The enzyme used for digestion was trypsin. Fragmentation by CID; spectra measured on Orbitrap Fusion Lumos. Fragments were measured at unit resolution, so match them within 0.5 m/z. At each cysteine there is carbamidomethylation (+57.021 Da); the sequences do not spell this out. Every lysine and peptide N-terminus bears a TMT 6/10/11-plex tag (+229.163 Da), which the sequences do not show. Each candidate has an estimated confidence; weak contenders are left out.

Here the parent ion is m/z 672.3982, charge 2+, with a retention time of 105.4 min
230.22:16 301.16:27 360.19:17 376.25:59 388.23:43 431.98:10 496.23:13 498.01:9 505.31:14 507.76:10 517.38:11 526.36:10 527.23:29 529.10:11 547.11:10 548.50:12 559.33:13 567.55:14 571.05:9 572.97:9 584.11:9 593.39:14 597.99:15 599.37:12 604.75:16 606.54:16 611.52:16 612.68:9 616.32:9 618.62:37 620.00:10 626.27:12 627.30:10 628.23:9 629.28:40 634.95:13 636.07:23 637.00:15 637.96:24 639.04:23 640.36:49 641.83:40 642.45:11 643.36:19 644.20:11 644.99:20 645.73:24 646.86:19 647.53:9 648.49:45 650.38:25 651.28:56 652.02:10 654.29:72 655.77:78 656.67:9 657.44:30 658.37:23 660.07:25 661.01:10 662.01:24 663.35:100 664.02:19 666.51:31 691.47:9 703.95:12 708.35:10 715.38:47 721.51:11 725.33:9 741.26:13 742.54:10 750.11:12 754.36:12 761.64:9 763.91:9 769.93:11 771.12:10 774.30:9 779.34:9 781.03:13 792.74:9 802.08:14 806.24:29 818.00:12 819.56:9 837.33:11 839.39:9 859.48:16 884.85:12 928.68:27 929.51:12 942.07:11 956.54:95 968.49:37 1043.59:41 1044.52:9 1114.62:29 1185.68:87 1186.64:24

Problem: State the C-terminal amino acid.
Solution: Lysine, K.

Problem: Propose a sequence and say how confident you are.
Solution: ASPGSPLEK - almost certain, 99%

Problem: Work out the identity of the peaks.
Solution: 301.16 b1; 360.19 a2; 376.25 y1; 388.23 b2; 505.31 y2; 629.28 b5; 663.35 p-H2O++; 708.35 b6-H2O; 715.38 y4; 839.39 b7; 859.48 y6; 956.54 y7; 968.49 b8; 1043.59 y8; 1044.52 y8 13C

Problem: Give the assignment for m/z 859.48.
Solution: m/z 859.48 is identified as y6, representing the last 6 residues (GSPLEK), charge 1+.

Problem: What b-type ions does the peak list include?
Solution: b1, b2, b5, b7 and b8.

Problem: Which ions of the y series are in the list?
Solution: y1, y2, y4, y6, y7 and y8.

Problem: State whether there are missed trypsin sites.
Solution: Zero.